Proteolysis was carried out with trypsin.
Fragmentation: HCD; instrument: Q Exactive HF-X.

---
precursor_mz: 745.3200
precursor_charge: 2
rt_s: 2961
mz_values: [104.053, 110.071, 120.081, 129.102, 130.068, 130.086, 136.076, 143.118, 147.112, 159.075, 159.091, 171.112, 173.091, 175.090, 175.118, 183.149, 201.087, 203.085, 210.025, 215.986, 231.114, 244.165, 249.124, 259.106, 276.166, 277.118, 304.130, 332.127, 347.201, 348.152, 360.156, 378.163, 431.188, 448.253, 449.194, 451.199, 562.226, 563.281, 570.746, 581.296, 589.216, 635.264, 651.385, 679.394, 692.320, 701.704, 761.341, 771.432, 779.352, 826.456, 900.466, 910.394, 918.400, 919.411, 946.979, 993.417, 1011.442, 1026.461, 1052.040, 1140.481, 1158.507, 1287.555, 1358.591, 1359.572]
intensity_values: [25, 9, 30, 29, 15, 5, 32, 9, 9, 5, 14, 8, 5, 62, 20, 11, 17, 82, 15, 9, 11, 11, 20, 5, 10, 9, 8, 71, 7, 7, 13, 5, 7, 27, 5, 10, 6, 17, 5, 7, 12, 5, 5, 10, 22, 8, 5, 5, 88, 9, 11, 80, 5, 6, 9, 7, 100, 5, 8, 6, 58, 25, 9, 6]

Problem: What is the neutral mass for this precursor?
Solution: Neutral mass: 1488.625 Da; formula: (m/z − 1.00728) × 2.

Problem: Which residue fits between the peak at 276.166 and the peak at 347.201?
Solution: The gap is 71.035, which matches alanine (A), residue mass 71.037.

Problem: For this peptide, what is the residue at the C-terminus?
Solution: R, arginine.

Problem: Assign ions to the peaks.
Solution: {"imm(M)": 104.053, "imm(F)": 120.081, "int. TA": 173.091, "a2": 175.090, "y1": 175.118, "int. AE": 201.087, "b2": 203.085, "int. FT-H2O": 231.114, "int. FT": 249.124, "int. EF-H2O": 259.106, "y2": 276.166, "int. EF": 277.118, "a3": 304.130, "b3": 332.127, "y3": 347.201, "int. AEF": 348.152, "int. EFT-H2O": 360.156, "int. EFT": 378.163, "y4": 448.253, "b5-H2O": 562.226, "y5": 563.281, "y10-H2O++": 570.746, "y6": 692.320, "y7-H2O": 761.341, "y7": 779.352, "y8": 910.394, "y9-H2O": 993.417, "y9": 1011.442, "y10": 1158.507, "y11": 1287.555, "y12": 1358.591}

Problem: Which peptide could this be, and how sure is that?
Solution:
- MAEFTMSEDTATR, probability 0.99

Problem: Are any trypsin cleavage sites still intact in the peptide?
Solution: Zero missed sites.

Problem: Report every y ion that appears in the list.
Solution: y1, y2, y3, y4, y5, y6, y7, y8, y9, y10, y11 and y12.

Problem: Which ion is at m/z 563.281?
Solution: Identity of m/z 563.281: y5 - the last 5 residues (DTATR), charge 1+.

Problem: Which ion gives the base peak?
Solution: The identity of the m/z 1011.442 peak is y9: the last 9 residues (TMSEDTATR), charge 1+.